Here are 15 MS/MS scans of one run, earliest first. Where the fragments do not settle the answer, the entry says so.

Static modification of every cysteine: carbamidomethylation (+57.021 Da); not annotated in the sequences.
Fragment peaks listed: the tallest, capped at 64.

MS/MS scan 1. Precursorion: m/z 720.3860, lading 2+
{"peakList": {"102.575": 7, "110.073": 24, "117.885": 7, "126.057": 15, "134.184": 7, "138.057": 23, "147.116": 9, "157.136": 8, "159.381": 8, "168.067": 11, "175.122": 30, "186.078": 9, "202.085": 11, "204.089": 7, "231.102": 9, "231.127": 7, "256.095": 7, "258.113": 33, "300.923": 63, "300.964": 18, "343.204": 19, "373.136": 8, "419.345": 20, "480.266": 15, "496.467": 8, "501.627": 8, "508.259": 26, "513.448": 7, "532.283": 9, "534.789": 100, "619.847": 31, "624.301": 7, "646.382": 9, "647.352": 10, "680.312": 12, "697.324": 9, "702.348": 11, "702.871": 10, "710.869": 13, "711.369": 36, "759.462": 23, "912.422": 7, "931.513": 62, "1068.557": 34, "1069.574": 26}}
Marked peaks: no assignments
Plausible peptides: no reliable match

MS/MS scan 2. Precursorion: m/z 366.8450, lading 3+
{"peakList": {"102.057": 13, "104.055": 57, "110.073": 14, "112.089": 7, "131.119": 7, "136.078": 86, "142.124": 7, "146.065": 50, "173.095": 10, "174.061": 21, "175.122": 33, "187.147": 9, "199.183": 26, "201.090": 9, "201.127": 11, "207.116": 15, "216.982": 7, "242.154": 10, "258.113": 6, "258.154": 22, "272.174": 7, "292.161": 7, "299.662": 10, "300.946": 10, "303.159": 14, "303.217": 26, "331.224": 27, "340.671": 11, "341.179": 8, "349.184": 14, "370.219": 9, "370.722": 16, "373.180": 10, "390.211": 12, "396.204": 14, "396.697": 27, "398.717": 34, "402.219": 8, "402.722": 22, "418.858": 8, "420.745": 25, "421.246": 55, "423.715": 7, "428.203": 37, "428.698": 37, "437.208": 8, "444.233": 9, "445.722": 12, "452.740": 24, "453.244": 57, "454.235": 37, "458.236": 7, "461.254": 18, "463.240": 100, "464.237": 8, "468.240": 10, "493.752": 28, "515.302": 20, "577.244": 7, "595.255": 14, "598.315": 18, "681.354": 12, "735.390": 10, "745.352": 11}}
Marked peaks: 102.057 is imm(E) | 104.055 is imm(M) | 110.073 is imm(H) | 112.089 is imm(R-NH3) | 146.065 is a1 | 174.061 is b1 | 175.122 is y1 | 292.161 is y4++ | 331.224 is y2 | 340.671 is y5-NH3++ | 349.184 is y5++ | 398.717 is y6++ | 454.235 is y7-H2O++ | 463.240 is y7++
Plausible peptides:
1. [Acetyl]-MEVNHDRR: moderate

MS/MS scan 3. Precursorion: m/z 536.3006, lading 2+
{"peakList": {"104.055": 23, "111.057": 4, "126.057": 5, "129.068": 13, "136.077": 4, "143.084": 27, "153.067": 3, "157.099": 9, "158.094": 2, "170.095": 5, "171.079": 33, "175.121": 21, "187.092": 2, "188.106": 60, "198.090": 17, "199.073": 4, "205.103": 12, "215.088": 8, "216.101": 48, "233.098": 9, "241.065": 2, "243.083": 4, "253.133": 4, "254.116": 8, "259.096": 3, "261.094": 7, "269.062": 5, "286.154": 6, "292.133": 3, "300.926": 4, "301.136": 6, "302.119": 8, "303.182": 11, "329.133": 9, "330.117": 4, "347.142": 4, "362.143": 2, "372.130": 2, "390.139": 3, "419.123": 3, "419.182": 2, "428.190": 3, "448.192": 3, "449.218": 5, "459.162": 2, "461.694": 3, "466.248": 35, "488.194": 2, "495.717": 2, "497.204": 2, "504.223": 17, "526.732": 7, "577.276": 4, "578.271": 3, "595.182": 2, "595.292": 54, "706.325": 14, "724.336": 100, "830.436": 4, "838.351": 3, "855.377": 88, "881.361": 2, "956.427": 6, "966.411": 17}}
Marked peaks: no assignments
Plausible peptides: not identified

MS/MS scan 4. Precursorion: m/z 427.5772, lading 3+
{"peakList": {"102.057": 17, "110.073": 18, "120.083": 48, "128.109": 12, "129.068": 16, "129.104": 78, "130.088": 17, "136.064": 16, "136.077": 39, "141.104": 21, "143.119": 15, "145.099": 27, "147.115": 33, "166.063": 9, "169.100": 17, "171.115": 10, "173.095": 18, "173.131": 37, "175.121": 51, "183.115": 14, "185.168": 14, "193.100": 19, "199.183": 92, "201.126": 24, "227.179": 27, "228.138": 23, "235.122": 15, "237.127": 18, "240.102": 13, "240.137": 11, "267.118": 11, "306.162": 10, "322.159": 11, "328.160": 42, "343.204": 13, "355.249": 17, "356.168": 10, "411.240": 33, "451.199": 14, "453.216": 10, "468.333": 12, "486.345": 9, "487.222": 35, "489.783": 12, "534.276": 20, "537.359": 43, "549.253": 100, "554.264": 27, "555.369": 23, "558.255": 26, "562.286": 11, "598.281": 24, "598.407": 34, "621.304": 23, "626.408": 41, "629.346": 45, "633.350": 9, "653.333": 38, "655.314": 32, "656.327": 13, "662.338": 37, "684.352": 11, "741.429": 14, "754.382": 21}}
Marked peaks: no assignments
Plausible peptides: no peptide assigned

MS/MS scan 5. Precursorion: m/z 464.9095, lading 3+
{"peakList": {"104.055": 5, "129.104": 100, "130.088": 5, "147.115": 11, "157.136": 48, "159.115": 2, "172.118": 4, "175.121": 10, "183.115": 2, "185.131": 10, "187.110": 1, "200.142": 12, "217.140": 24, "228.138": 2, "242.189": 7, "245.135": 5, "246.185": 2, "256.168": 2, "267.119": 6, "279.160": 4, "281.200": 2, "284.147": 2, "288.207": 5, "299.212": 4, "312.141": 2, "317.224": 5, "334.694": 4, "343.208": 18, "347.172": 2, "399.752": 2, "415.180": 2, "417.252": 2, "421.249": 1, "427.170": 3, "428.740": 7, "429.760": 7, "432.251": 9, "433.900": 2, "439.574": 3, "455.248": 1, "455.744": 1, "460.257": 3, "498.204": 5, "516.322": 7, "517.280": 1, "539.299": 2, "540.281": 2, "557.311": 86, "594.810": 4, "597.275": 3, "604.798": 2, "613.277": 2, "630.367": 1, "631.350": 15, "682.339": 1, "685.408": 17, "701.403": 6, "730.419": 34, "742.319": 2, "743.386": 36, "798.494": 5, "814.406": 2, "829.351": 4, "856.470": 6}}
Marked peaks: no assignments
Plausible peptides: none found

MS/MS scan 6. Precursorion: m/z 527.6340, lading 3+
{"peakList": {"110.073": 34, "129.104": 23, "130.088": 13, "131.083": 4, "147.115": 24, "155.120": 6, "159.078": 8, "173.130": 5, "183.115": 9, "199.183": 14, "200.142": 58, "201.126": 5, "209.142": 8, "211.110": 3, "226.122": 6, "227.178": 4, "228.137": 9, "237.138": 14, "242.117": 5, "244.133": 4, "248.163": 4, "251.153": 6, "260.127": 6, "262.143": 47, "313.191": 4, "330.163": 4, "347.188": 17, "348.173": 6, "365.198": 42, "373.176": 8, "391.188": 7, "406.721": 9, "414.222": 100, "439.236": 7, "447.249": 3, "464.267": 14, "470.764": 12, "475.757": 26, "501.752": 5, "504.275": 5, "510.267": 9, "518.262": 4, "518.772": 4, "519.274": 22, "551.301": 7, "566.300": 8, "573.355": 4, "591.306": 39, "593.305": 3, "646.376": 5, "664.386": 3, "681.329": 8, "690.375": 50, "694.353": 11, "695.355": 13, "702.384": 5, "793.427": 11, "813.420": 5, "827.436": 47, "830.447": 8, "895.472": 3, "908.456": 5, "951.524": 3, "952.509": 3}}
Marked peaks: no assignments
Plausible peptides: no reliable match

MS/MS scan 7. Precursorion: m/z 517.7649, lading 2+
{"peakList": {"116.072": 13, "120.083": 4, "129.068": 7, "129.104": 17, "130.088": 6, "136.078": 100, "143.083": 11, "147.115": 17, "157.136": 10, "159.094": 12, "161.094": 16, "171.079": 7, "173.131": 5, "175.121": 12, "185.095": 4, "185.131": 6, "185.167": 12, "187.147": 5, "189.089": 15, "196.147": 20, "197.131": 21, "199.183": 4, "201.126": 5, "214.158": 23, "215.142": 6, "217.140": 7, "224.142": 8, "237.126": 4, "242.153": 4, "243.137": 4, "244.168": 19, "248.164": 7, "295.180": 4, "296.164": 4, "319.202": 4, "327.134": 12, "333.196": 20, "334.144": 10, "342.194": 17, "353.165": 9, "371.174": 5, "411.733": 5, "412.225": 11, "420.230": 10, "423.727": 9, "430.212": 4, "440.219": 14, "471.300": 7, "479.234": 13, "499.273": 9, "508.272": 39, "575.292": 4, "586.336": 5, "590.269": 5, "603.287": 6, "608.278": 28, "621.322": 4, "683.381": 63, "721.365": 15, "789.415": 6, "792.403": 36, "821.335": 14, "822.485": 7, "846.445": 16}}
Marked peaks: 129.104 is y1-H2O | 130.088 is y1-NH3 | 136.078 is imm(Y) | 147.115 is y1 | 161.094 is a2 | 171.079 is b2-H2O | 189.089 is b2 | 244.168 is y2 | 327.134 is internal-PDN | 334.144 is b3-H2O | 342.194 is y6++ | 423.727 is y7++ | 440.219 is internal-PDNL | 471.300 is y4 | 683.381 is y6 | 846.445 is y7
Plausible peptides:
1. STYPDNLPK: moderate

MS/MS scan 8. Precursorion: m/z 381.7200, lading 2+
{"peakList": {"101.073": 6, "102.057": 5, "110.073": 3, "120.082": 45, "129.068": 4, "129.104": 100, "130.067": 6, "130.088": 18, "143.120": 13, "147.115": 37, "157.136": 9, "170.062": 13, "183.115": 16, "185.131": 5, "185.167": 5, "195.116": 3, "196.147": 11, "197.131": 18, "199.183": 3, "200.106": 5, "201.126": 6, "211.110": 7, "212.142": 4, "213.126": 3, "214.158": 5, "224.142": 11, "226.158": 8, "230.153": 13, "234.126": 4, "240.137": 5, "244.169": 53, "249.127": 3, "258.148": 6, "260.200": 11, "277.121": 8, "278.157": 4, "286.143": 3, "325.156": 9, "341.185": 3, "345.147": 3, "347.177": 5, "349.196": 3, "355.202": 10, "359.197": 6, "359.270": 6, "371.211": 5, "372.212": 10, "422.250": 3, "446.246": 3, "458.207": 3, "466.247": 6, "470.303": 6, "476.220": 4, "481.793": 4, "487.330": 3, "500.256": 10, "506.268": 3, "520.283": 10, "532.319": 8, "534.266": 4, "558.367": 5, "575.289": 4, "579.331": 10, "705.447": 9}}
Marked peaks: no assignments
Plausible peptides: unidentified

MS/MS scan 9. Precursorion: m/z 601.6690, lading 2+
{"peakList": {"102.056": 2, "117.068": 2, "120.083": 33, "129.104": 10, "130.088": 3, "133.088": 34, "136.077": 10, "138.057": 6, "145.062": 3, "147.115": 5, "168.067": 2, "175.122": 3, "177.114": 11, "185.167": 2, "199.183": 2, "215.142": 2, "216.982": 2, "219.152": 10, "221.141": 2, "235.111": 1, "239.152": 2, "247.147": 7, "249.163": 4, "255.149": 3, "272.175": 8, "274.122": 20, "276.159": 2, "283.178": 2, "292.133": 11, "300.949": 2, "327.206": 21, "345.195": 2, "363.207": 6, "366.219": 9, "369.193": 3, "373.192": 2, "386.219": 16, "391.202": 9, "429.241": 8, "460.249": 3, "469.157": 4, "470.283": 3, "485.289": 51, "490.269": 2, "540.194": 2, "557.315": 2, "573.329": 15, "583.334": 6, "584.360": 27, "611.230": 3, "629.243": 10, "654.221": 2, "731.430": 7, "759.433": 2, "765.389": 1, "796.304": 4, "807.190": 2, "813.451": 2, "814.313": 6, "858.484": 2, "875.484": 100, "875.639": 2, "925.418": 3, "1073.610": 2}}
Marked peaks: no assignments
Plausible peptides: none found

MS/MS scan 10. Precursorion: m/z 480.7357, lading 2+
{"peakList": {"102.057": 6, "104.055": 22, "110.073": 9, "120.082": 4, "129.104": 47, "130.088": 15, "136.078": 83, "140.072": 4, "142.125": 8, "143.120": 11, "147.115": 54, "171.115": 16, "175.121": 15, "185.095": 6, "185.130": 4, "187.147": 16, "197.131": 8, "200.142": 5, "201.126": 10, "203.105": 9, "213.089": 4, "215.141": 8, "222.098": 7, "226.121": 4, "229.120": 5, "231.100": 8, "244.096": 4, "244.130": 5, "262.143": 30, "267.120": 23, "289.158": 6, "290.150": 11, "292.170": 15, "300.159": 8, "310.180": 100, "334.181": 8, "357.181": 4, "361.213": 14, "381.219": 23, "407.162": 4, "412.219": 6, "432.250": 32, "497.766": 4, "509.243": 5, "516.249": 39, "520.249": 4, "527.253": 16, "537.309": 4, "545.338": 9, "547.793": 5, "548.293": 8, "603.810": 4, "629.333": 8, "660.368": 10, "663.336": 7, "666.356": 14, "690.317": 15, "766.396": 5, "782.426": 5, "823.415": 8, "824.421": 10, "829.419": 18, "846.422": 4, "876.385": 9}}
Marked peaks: 102.057 is imm(E) | 104.055 is imm(M) | 129.104 is y1-H2O | 130.088 is y1-NH3 | 136.078 is imm(Y) | 147.115 is y1 | 267.120 is a2 | 292.170 is y2-H2O | 310.180 is y2 | 357.181 is internal-ENL | 407.162 is internal-YEN | 520.249 is internal-YENL | 537.309 is y4 | 666.356 is y5 | 829.419 is y6
Plausible peptides:
1. MYENLYK: strong
Theoretical neutral mass: 959.4423 Da
Protein: Glycosyltransferase 2-like domain-containing protein (CKN69_01965, A0A2R7ZYX1)
Another precursor seems to contribute: ITETGLGHIPEDR/3 at m/z 479.92, with 175.121 is y1 | 215.141 is b2 | 290.150 is y2 | 516.249 is y4 | 629.333 is y5 | 766.396 is y6 | 823.415 is y7

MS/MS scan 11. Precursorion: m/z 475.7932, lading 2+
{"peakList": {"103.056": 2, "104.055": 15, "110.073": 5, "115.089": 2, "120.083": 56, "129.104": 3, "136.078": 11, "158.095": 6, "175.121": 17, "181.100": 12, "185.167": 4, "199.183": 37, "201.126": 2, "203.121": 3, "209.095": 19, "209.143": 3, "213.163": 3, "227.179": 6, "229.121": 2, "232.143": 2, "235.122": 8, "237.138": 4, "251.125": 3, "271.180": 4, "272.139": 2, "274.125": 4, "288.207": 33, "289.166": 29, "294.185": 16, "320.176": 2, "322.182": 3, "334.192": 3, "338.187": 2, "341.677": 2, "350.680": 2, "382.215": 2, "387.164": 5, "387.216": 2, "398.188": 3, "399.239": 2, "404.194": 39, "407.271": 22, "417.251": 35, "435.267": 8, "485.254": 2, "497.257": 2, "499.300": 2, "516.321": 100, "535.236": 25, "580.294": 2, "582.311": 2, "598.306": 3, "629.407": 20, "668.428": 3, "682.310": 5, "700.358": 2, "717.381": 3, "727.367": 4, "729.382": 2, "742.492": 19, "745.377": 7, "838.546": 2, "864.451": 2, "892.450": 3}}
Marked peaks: no assignments
Plausible peptides: unidentified

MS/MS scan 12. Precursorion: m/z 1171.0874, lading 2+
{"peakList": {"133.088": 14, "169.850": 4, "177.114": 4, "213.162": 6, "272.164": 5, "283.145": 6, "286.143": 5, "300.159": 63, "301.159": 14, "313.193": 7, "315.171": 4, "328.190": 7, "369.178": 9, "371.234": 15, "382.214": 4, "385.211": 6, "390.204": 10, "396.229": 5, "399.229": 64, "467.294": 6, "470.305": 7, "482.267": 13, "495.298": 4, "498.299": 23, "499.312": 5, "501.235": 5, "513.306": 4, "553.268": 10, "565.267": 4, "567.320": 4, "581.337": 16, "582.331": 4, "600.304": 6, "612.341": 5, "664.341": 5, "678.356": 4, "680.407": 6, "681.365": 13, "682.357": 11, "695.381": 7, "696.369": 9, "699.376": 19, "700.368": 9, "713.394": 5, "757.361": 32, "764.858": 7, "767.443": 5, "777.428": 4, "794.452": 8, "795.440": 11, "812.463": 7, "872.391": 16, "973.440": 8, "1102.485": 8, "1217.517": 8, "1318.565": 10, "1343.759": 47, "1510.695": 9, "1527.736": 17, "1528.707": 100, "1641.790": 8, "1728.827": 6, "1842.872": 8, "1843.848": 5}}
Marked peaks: no assignments
Plausible peptides: no reliable match

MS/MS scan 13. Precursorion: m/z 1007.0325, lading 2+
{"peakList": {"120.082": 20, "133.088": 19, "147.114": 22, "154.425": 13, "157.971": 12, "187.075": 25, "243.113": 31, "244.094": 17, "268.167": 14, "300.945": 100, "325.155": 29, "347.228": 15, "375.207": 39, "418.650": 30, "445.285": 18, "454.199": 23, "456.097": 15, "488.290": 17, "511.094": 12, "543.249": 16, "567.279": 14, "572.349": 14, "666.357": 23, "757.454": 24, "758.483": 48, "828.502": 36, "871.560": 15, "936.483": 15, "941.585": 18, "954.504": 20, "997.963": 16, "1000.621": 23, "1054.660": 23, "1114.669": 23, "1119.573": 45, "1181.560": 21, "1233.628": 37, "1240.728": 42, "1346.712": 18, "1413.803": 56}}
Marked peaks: no assignments
Plausible peptides: no confident match

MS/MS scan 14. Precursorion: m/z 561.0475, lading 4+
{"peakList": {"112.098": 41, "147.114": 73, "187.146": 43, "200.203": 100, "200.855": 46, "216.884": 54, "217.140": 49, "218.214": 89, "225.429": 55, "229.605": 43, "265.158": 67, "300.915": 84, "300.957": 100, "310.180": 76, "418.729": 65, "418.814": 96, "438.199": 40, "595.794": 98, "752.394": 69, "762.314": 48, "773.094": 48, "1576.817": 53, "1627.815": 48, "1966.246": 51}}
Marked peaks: no assignments
Plausible peptides: not identified

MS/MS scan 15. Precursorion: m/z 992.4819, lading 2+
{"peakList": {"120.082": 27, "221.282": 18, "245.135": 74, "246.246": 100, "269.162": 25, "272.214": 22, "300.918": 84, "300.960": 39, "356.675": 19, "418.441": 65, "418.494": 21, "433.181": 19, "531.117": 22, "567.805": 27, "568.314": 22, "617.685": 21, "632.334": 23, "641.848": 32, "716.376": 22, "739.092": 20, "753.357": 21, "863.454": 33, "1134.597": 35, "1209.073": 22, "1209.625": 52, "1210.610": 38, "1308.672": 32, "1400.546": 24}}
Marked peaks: 120.082 is imm(F) | 269.162 is y2 | 433.181 is b4 | 716.376 is y6 | 863.454 is y7 | 1209.625 is y10 | 1308.672 is y11
Plausible peptides:
1. GEVM[Oxidation]DQVAQFFATQFHL: strong
Theoretical neutral mass: 1982.9196 Da
Protein: S9 family serine peptidase (CKN69_03205, A0A2R7ZQP2)

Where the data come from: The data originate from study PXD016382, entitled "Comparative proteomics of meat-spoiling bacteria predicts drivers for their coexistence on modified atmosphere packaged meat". Cells lysed in 8 M urea by bead beating, reduced (DTT), alkylated (chloroacetamide), trypsin digested, desalted; nanoLC C18 50 min gradient on Q Exactive HF-X, DDA, HCD, positive mode, label-free quantification. Sample details: material: bacterial cells; medium: meat simulation medium; time: exponential growth phase. Cleaved with trypsin. The instrument was Q Exactive HF-X, and the fragmentation method was HCD.